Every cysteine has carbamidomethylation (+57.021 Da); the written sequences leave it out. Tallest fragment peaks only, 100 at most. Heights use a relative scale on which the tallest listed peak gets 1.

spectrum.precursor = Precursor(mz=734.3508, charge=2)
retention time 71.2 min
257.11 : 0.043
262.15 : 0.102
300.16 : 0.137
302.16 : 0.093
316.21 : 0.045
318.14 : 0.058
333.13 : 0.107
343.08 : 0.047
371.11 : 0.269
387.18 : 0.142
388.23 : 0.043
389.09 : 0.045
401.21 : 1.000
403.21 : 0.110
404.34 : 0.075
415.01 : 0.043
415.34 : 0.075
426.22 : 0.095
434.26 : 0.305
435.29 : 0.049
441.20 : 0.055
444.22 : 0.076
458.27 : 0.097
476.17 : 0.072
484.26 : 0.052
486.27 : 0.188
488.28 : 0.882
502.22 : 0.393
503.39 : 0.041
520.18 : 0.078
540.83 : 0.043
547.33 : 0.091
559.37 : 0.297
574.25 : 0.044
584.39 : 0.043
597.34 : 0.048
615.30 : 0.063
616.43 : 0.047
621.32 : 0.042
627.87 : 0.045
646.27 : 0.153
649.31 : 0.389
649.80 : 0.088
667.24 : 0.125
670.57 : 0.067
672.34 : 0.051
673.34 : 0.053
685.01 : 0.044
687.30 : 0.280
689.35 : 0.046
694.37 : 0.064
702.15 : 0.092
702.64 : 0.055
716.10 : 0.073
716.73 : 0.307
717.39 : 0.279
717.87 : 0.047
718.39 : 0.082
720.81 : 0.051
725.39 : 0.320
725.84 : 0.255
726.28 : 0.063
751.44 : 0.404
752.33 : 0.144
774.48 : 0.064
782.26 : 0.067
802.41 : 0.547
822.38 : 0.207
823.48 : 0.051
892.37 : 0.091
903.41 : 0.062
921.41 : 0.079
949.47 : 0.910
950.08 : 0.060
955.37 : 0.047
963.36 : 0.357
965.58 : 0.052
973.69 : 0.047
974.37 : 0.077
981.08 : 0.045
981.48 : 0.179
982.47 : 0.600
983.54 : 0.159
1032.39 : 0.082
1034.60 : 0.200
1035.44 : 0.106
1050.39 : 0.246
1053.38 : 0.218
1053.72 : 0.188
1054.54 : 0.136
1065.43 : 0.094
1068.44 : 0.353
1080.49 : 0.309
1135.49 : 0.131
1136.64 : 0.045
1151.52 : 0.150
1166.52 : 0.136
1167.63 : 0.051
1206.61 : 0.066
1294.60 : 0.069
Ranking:
  VAMLACAGM[+15.9949]ITADK (prob. 0.99)
Modified residues: oxidation on M9
Molecular formula: C60H106N16O20S3
Calculated monoisotopic mass: 1466.6931 Da
Error: -4.2 ppm
Bonds covered: 11 of 13
Protein's organism: Prymnesium parvum
Precursor neutral mass: 1466.687 Da
Order not shown by the fragments: V1-A2, D13-K14
Fragment matches:
| m/z | ion |
|---|---|
| 262.15 | y(2) |
| 302.16 | b(3) |
| 316.21 | y(3)-NH3 |
| 333.13 | y(3) |
| 387.18 | a(4) |
| 415.34 | b(4) |
| 434.26 | y(4) |
| 435.29 | y(4) 13C |
| 458.27 | a(5) |
| 486.27 | b(5) |
| 547.33 | y(5) |
| 646.27 | b(6) |
| 649.31 | y(12)²⁺ |
| 689.35 | a(7) |
| 694.37 | y(6) |
| 717.39 | b(7) |
| 725.39 | p-H2O²⁺ |
| 751.44 | y(7) |
| 752.33 | y(7) 13C |
| 774.48 | b(8) |
| 822.38 | y(8) |
| 823.48 | y(8) 13C |
| 903.41 | b(9)-H2O |
| 921.41 | b(9) |
| 982.47 | y(9) |
| 983.54 | y(9) 13C |
| 1034.60 | b(10) |
| 1035.44 | b(10) 13C |
| 1053.38 | y(10) |
| 1135.49 | b(11) |
| 1136.64 | b(11) 13C |
| 1166.52 | y(11) |
| 1167.63 | y(11) 13C |
| 1206.61 | b(12) |

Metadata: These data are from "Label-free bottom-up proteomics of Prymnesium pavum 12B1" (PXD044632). Sample: Prymnesium parvum. Sample conditions: strain: 12B1; material: lyophilized cell pellet; extract: tryptic peptides (urea/SDS lysate). Proteins were subjected to digestion with trypsin. The measurements used Orbitrap Fusion as the mass spectrometer and CID for fragmentation. Fragment m/z values are accurate only to about 0.5.